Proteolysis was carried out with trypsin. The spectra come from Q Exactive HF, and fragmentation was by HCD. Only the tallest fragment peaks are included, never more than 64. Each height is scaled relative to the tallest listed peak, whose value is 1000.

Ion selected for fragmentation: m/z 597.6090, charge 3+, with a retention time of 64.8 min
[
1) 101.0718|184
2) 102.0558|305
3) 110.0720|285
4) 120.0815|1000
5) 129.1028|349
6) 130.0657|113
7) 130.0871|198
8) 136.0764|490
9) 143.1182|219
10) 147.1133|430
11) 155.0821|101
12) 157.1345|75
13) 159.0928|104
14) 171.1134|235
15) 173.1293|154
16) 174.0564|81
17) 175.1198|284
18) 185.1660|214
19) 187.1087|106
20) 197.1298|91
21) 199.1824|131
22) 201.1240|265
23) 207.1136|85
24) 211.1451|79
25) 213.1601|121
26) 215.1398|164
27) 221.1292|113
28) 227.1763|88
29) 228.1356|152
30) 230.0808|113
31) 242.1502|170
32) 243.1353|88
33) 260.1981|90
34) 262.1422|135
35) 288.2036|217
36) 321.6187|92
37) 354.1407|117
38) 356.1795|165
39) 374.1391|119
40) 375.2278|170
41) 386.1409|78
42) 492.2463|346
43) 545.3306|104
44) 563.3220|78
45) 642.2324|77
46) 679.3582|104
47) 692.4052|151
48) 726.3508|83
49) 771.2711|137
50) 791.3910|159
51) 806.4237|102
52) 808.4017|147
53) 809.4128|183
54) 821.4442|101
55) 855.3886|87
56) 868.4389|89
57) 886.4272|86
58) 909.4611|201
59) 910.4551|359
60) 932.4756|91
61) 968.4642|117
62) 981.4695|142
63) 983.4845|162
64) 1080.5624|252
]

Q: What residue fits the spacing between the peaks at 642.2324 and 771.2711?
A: A residue mass of 129.0426, that of glutamate (E), matches the observed gap of 129.0387.

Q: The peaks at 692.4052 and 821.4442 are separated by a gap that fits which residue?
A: gap=129.0390; residue=glutamate (E); residue mass=129.0426

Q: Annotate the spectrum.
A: {"y_1": 147.1133, "y_2": 262.1422, "y_3": 375.2278, "y_5": 545.3306, "y_6": 692.4052, "y_7": 821.4442, "b_5": 642.2324, "b_6": 771.2711, "y_1-H2O": 129.1028, "y_1-NH3": 130.0871, "y_8-NH3": 932.4756, "int. PM(ox)E": 374.1391, "immonium Q": 101.0718, "immonium E": 102.0558, "immonium F": 120.0815, "immonium Y": 136.0764}

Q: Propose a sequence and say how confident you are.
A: YM(ox)SPM(ox)EAQEFGILDK
Assignment confidence: confident
Next best: none

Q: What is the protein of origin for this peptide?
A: ATP-dependent Clp protease proteolytic subunit, mitochondrial (CLPP, Q16740), residues 229 to 243.

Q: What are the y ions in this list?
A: y1, y2, y3, y5, y6 and y7.

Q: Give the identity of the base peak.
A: Peak m/z 120.0815 -> immonium F: the immonium ion of phenylalanine.